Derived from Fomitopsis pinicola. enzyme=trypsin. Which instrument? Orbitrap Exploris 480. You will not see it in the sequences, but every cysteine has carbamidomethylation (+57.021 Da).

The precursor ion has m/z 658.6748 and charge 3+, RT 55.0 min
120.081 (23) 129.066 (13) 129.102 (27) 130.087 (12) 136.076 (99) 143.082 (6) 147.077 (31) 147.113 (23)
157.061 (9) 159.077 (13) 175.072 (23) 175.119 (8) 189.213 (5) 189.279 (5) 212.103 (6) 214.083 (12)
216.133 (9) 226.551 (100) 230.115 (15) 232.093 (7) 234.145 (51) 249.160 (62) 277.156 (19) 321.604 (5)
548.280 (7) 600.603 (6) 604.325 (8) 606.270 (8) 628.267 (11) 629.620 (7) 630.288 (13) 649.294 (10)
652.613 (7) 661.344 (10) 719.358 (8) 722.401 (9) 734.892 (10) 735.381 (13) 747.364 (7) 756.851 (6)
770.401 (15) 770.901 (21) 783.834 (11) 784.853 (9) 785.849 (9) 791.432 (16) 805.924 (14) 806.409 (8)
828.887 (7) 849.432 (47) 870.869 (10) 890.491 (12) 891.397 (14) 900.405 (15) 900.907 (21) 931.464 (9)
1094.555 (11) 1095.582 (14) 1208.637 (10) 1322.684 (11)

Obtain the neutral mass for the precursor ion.
By the relation M = (m/z − 1.00728) × 3, M is 1973.003 Da.

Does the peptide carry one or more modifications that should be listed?
No modification to report.

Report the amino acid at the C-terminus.
That is lysine (K).

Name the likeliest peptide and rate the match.
- LYSAAFNLGARPTGSSFSK: 99%

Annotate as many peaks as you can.
* 120.081 = imm. F
* 129.066 = int(GA)
* 129.102 = y1-H2O+
* 130.087 = y1-NH3+
* 136.076 = imm. Y
* 143.082 = int(AA)
* 147.077 = int(SS-CO)
* 147.113 = y1+
* 157.061 = int(SS-H2O)
* 159.077 = int(SA)
* 175.072 = int(SS)
* 212.103 = int(SAA-H2O)
* 214.083 = int(GSS-H2O)
* 216.133 = y2-H2O+
* 230.115 = int(SAA)
* 232.093 = int(GSS)
* 234.145 = y2+
* 249.160 = a2+
* 277.156 = b2+
* 604.325 = y12++
* 661.344 = y13++
* 734.892 = y14++
* 770.401 = y15++
* 770.901 = y15++ 13C
* 805.924 = y16++
* 849.432 = y17++
* 1094.555 = y11+

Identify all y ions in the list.
y1, y2, y11, y12, y13, y14, y15, y16 and y17.

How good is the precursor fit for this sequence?
Referenced to the computed m/z of 658.6742, the error is +1.0 ppm.